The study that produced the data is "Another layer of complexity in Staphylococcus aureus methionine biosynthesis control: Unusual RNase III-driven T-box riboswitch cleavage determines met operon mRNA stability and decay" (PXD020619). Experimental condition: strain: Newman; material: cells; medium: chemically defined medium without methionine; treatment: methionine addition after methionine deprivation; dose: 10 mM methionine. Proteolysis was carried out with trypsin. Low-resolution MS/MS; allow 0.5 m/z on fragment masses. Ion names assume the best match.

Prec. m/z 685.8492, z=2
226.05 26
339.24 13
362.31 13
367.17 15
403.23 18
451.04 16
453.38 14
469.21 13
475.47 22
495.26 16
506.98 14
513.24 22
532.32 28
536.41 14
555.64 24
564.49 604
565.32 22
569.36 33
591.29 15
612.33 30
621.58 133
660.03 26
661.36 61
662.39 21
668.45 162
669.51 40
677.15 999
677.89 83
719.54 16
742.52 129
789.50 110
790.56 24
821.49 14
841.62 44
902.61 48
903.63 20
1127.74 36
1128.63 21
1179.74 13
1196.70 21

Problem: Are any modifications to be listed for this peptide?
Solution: No, there is none to report.

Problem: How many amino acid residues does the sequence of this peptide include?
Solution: 11 amino acid residues.

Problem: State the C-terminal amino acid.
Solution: It is arginine (R).

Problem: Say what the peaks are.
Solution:
ion	m/z
prec-H2O²⁺	677.15
y9²⁺	564.49
y10²⁺	621.58
y6	789.50
y5	661.36
y7	902.61
y9	1127.74
y4	532.32
b2-H2O	226.05
y6 M+1	790.56
b10	1196.70
y5 M+1	662.39
y9 M+1	1128.63
y7 M+1	903.63
b7-H2O	821.49

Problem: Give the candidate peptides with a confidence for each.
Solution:
#1 ENPQIKEEIDR - confident, 99%

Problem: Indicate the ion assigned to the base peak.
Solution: The identity of the m/z 677.15 peak is prec-H2O²⁺: the whole peptide after loss of water.

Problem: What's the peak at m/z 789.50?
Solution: Peak at m/z 789.50, assigned y6: the last 6 residues (KEEIDR), charge 1+.

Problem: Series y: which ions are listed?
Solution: y4, y5, y6, y7, y9 and y10.